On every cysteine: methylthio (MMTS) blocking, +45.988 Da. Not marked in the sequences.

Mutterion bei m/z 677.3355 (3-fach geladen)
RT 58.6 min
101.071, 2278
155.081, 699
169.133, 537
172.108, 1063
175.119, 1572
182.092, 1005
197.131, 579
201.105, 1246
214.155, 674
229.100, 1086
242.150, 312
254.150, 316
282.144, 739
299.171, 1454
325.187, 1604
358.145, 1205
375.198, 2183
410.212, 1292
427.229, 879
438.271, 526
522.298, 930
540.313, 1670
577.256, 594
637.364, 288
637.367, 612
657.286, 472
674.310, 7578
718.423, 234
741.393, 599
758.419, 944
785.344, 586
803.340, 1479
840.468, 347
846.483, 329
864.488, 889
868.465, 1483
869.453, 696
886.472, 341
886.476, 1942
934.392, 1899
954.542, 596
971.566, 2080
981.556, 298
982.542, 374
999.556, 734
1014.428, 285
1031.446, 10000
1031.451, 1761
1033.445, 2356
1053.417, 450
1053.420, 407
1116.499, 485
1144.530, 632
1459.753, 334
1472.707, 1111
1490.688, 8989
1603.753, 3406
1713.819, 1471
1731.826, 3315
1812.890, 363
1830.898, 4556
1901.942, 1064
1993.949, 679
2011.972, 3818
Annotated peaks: -
Best hit: unknown
Precursor neutral mass: 2028.985 Da

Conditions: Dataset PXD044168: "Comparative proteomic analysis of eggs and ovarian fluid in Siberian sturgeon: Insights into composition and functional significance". The biological material was derived from Acipenser baerii. Cleavage enzyme: trypsin. MS/MS acquired on Orbitrap Exploris 480.